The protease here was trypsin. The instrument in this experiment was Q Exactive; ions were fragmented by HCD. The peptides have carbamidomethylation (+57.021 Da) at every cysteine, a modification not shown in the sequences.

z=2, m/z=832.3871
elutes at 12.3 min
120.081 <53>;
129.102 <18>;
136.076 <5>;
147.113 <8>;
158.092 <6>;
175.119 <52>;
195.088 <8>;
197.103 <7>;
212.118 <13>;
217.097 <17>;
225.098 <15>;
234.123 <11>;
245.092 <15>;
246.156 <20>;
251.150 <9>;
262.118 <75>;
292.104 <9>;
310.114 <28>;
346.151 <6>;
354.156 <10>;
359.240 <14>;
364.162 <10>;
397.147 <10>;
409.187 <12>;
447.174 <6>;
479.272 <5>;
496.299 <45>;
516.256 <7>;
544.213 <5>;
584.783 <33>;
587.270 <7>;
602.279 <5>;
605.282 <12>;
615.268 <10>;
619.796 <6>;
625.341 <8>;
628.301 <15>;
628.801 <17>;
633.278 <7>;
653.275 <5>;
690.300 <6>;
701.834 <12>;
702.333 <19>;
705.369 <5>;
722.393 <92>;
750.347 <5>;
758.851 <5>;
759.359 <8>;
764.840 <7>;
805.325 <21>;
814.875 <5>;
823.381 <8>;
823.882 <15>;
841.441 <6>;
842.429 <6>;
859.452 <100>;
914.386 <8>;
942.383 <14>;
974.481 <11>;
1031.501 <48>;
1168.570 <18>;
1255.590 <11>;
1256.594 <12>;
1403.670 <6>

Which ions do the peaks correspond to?
- 859.452: y7
- 722.393: y6
- 262.118: b2
- 120.081: imm. F
- 175.119: y1
- 1031.501: y9
- 496.299: y4
- 584.783: y10²⁺
- 310.114: int(HGD)
- 805.325: b7
- 246.156: y2
- 702.333: y12²⁺+i
- 1168.570: y10
- 628.801: y11²⁺+i
- 628.301: y11²⁺
- 225.098: int(SH)
- 245.092: b2-NH3
- 823.882: precursor-NH3²⁺
- 359.240: y3
- 942.383: b8
- 1256.594: y11+i
- 605.282: a5
- 701.834: y12²⁺
- 409.187: b3
- 234.123: a2
- 974.481: y8
- 1255.590: y11
- 397.147: int(SHGD)
- 364.162: int(HPE)
- 615.268: b5-H2O
- 251.150: int(HL)
- 759.359: y13²⁺+i
- 625.341: y5
- 195.088: int(HG)
- 914.386: a8
- 823.381: precursor-H2O²⁺
- 633.278: b5
- 516.256: y9²⁺
- 197.103: int(SH-CO)
- 447.174: int(HGDH)
- 346.151: int(HPE-H2O)
- 158.092: y1-NH3
- 842.429: y7-NH3
- 690.300: b6
- 841.441: y7-H2O
- 758.851: y13²⁺
- 653.275: b11²⁺
- 705.369: y6-NH3
- 750.347: y13-NH3²⁺
- 479.272: y4-NH3

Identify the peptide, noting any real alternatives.
FNFSHGDHPEHLAR [good]

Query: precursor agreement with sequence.
The calculated value is m/z 832.3898, and the resulting error is -3.3 ppm.

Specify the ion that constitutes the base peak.
m/z 859.452 corresponds to y7, i.e. the last 7 residues (HPEHLAR), charge 1+.

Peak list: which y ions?
y1, y2, y3, y4, y5, y6, y7, y8, y9, y10, y11, y12 and y13.

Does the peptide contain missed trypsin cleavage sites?
It has none.